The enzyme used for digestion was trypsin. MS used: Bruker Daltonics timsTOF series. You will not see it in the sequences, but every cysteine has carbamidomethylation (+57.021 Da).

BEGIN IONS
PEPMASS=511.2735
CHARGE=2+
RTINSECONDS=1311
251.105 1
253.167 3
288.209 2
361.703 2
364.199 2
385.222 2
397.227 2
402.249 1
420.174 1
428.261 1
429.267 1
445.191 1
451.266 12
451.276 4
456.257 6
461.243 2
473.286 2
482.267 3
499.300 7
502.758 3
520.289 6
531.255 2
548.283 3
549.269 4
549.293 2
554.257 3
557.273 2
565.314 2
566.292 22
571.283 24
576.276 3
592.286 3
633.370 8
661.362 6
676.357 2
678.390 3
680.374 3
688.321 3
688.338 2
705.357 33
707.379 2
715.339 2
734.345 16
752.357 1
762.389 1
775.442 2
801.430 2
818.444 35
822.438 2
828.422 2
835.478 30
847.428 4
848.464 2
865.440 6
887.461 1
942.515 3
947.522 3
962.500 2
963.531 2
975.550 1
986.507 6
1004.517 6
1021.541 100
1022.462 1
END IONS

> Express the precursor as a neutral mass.
Computed: 1020.532 Da. Method: (m/z − 1.00728) × 2.

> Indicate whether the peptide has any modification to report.
No modifications to list.

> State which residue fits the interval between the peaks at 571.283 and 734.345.
They sit 163.062 apart, and that matches tyrosine (Y) (residue mass 163.063).

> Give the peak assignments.
- 451.266: y3
- 566.292: y4
- 361.703: y5++
- 835.478: y6
- 456.257: b4
- 571.283: b5
- 734.345: b6
- 847.428: b7
- 548.283: y4-H2O
- 549.269: y4-NH3
- 818.444: y6-NH3
- 554.257: b5-NH3
- 428.261: a4
- 502.758: precursor-NH3++
- 1021.541: precursor
- 385.222: internal LRD

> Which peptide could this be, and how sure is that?
GELRDYLR, very strong

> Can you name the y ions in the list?
y3, y4, y5 and y6.

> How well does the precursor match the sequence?
That is an error of -2.7 ppm, since the calculated m/z is 511.2749.

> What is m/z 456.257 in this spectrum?
m/z 456.257, ion b4, the first 4 residues (GELR), charge 1+.

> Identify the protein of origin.
Beta-galactosidase (lacZ, P00722, Escherichia coli), residues 249 to 256.